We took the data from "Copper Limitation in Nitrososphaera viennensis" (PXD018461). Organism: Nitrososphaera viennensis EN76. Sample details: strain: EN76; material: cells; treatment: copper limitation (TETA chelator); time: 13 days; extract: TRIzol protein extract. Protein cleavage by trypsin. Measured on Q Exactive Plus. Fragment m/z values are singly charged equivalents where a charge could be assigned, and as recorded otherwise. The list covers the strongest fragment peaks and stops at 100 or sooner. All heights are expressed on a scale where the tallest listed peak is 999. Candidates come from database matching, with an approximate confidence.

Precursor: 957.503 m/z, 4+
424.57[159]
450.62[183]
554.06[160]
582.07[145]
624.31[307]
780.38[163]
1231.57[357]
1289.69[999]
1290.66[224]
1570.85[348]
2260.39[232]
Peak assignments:
624.31  y5
1289.69  y11
1570.85  y14 +PAI
1231.57  b10
Candidate: ESMREIEQDISEGVDAIIIKPAIPNLDLIYQASR, 60%; or none of these, 40%
Neutral mass: 3825.983 Da